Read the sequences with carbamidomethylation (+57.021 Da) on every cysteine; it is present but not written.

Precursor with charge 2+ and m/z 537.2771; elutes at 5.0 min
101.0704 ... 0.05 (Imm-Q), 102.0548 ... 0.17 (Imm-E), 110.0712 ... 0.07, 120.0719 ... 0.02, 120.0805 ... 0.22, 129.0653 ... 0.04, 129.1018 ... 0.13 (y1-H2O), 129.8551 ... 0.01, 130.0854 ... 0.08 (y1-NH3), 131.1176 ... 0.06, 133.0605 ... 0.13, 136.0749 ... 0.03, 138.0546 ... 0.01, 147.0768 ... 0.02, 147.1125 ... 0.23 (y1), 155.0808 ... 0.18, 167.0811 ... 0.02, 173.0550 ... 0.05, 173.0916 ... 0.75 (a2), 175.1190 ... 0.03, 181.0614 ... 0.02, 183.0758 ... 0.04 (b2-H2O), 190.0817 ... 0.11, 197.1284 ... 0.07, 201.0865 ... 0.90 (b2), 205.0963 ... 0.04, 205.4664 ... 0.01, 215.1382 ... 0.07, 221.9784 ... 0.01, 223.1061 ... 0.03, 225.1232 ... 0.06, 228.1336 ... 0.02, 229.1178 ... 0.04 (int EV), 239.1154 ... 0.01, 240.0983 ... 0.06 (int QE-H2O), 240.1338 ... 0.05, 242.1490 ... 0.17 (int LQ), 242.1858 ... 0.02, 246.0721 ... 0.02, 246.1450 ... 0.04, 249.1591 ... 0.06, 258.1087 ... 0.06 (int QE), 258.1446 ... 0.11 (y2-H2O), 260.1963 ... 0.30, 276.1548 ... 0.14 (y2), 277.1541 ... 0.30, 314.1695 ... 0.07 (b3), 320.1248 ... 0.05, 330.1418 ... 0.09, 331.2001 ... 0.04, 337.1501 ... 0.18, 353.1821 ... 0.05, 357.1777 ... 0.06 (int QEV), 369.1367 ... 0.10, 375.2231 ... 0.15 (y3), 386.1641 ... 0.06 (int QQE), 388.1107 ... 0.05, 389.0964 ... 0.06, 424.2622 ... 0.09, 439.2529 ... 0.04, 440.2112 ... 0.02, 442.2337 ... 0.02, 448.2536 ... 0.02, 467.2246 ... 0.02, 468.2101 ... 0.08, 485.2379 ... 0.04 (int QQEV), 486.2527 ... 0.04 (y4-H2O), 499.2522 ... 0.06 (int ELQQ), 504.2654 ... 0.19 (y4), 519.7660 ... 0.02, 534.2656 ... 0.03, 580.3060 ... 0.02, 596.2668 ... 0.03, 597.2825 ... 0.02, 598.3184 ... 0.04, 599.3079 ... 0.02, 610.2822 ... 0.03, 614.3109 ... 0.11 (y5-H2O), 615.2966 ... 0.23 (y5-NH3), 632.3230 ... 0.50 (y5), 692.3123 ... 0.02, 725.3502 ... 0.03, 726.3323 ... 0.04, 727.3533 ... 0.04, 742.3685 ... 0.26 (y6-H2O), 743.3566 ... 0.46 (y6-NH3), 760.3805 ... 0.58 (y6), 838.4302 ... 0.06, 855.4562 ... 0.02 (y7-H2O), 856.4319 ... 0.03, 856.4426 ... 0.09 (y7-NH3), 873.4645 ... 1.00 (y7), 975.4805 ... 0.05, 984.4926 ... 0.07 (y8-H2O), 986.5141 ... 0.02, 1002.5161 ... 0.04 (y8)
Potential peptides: {"AELQQEVEK": "99%"}
Modified residues: none
Elemental formula: C45H76N12O18
Theoretical neutral mass: 1072.5401 Da
Precursor error: -0.4 ppm
Bond coverage: 8 of 8
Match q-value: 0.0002
Order not shown by the fragments: none

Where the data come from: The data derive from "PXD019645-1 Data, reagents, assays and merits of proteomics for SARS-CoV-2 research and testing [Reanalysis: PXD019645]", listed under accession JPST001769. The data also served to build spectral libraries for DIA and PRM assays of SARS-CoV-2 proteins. Digestion: trypsin. Measured on Orbitrap Fusion Lumos.